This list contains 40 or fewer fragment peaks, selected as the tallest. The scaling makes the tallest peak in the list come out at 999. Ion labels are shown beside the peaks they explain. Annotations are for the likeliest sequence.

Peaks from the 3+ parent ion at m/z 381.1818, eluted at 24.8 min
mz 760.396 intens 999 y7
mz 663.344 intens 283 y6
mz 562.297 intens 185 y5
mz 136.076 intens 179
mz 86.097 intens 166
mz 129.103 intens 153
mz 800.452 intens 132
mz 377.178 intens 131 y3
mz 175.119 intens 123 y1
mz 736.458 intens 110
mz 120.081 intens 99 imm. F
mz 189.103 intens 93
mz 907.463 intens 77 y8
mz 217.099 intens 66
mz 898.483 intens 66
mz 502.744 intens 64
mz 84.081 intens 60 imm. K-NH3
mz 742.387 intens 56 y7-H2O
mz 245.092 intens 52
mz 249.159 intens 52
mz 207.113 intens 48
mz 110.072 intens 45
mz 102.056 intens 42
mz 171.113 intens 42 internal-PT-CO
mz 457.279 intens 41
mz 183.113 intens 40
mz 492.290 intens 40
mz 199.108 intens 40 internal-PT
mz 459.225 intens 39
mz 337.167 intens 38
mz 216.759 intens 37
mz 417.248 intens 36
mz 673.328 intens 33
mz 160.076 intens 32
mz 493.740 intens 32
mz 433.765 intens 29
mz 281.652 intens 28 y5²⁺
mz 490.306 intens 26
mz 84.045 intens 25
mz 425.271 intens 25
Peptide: M[+15.9949]SFPTGKSDR
Match confidence: 99%
Mods: oxidation on M1
Calculated mass: 1140.5234 Da
Mass error: +0.2 ppm
Explained intensity: 55%
Backbone bonds with an ion: 6 of 9
Protein match: Exosome complex component 10 (EXOSC10, Q01780)
Organism: Homo sapiens
Residues whose order the peaks leave open: M1-S2, G6-K7, S8-D9

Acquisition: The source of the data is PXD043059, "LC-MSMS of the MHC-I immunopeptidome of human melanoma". Sample organism: Homo sapiens. Conditions of this sample: extract: MHC class I immunoprecipitated peptides. The workflow contained no protease digestion step. Instrument for these spectra: orbitrap.